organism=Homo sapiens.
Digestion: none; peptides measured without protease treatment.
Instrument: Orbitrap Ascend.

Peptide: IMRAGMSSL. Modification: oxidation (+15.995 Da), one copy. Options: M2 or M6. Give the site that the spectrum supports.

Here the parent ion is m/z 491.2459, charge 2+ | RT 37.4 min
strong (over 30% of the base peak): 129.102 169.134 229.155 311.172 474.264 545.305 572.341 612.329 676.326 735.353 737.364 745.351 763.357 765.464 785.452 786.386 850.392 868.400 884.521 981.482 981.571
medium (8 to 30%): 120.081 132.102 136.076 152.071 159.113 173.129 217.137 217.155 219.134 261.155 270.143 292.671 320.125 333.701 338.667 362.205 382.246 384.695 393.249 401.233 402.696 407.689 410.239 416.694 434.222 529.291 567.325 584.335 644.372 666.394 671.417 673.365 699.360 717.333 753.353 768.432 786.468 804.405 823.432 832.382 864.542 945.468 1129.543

M6 accounts for b3 at 401.233, b5 at 529.291 and y7 at 737.364, which M2 cannot do. site: M6 | peptide: IMRAGM[Oxidation]SSL.

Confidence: confident
Annotated peaks: 132.10 [y1], 219.13 [y2], 737.36 [y7], 868.40 [y8], 401.23 [b3], 529.29 [b5], 676.33 [b6], 338.67 [b6^2], 763.36 [b7], 850.39 [b8], 673.37 [y7-CH4SO], 804.41 [y8-CH4SO], 612.33 [b6-CH4SO], 699.36 [b7-CH4SO], 745.35 [b7-H2O], 832.38 [b8-H2O], 416.69 [b8-H2O^2], 217.14 [a2], 981.48 [prec]
Likely interfering peptide: PVNVPISQK, 2+, precursor 491.29. Ions: 311.17 [b3], 362.21 [y3], 410.24 [b4], 572.34 [y5], 785.45 [y7], 884.52 [y8]